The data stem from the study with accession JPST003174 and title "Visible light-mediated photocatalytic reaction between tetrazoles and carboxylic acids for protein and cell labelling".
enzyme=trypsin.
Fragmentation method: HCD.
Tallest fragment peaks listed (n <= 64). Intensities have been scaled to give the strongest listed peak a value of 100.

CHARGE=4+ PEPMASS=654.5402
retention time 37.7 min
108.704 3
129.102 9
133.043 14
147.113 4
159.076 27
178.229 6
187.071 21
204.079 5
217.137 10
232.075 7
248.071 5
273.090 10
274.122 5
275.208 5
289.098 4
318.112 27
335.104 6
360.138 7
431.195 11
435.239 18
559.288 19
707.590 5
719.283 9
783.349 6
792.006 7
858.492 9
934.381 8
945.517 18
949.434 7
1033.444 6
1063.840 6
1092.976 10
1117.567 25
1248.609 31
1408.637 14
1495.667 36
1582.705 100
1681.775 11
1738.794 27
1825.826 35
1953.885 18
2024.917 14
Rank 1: DAMIC[+57.0215]AGASGVSSC[+57.0215]MGDSGGPLVC[+57.0215]KK
Confidence: high, 99%
Calculated monoisotopic mass: 2614.1318 Da | Explained intensity: 90% | Backbone bonds with an ion: 19 of 25
Ions assigned: y1-H2O (129.102); imm(C(cam)) (133.043); y1 (147.113); a2 (159.076); b2 (187.071); internal C[+57.0215]A-CO (204.079); internal C[+57.0215]A (232.075); internal SC[+57.0215] (248.071); internal IC[+57.0215] (274.122); y2 (275.208); internal C[+57.0215]AG (289.098); b3 (318.112); internal SSC[+57.0215] (335.104); b4 (431.195); y3 (435.239); y11 2+ (559.288); b7 (719.283); y15-NH3 2+ (783.349); y8 (858.492); b10 (934.381); y9 (945.517); b11 (1033.444); y22 2+ (1092.976); y11 (1117.567); y12 (1248.609); y13 (1408.637); y14 (1495.667); y15 (1582.705); y16 (1681.775); y17 (1738.794); y18 (1825.826); y20 (1953.885); y21 (2024.917)